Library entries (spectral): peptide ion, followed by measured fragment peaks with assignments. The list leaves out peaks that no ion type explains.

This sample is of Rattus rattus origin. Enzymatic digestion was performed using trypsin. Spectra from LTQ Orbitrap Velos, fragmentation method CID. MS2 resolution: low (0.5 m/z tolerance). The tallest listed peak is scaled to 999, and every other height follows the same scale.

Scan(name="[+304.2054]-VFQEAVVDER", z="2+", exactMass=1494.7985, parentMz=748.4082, peaks=[(286.23, 51, "y2-H2O"), (287.23, 99, "y2-NH3"), (304.22, 999, "y2"), (376.37, 146, "a1"), (404.46, 366, "b1"), (551.45, 105, "b2"), (679.48, 127, "b3"), (688.57, 91, "y6"), (808.56, 83, "b4"), (817.58, 69, "y7"), (879.70, 51, "b5"), (945.55, 67, "y8"), (978.74, 109, "b6"), (1074.74, 103, "y9-H2O"), (1075.70, 83, "y9-H2O M+1"), (1092.73, 292, "y9"), (1093.68, 143, "y9 M+1"), (1192.69, 605, "b8"), (1193.67, 330, "b8 M+1")])
Match confidence: very strong

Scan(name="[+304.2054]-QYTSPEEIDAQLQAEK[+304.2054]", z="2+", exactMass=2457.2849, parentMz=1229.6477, peaks=[(433.31, 431, "b1"), (451.35, 295, "y1"), (568.33, 124, "a2"), (580.35, 152, "y2"), (596.36, 239, "b2"), (597.46, 76, "b2 M+1"), (651.52, 174, "y3"), (679.45, 161, "b3-H2O"), (697.43, 299, "b3"), (756.53, 77, "a4"), (761.54, 77, "y4-H2O"), (762.49, 102, "y4-NH3"), (766.47, 266, "b4-H2O"), (779.56, 81, "y4"), (784.53, 431, "b4"), (785.48, 112, "b4 M+1"), (892.67, 256, "y5"), (893.65, 90, "y5 M+1"), (1003.70, 117, "y6-NH3"), (1010.59, 234, "b6"), (1011.65, 114, "b6 M+1"), (1020.61, 92, "y6"), (1021.70, 75, "y6 M+1"), (1091.71, 931, "y7"), (1092.65, 331, "y7 M+1"), (1139.59, 410, "b7"), (1140.56, 173, "b7 M+1"), (1252.62, 273, "b8"), (1253.68, 108, "b8 M+1"), (1319.70, 230, "y9"), (1320.85, 147, "y9 M+1"), (1349.68, 71, "b9-H2O"), (1350.64, 72, "b9-NH3"), (1367.71, 999, "b9"), (1368.69, 637, "b9 M+1"), (1438.70, 238, "b10"), (1439.72, 89, "b10 M+1"), (1448.80, 168, "y10"), (1449.82, 119, "y10 M+1"), (1566.70, 285, "b11"), (1567.71, 287, "b11 M+1"), (1674.82, 921, "y12"), (1675.87, 690, "y12 M+1"), (1679.86, 275, "b12"), (1680.84, 265, "b12 M+1"), (1761.93, 363, "y13"), (1762.96, 251, "y13 M+1"), (1790.85, 94, "b13-NH3"), (1808.00, 348, "b13"), (1808.99, 168, "b13 M+1"), (1878.83, 141, "b14"), (1879.82, 152, "b14 M+1")])
Match confidence: very strong

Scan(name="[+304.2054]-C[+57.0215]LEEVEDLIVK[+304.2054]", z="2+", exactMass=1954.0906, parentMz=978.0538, peaks=[(451.34, 460, "y1"), (452.30, 169, "y1 M+1"), (465.32, 186, "b1"), (550.50, 221, "y2"), (578.45, 163, "b2"), (663.69, 165, "y3"), (707.48, 285, "b3"), (776.69, 725, "y4"), (836.49, 344, "b4"), (935.58, 528, "b5"), (1020.77, 199, "y6"), (1064.65, 161, "b6"), (1119.85, 315, "y7"), (1179.65, 773, "b7"), (1180.67, 324, "b7 M+1"), (1230.78, 166, "y8-H2O"), (1292.69, 493, "b8"), (1377.80, 154, "y9"), (1405.82, 999, "b9"), (1406.69, 194, "b9 M+1"), (1490.95, 179, "y10"), (1505.02, 619, "b10"), (1505.97, 395, "b10 M+1")])
Match confidence: very strong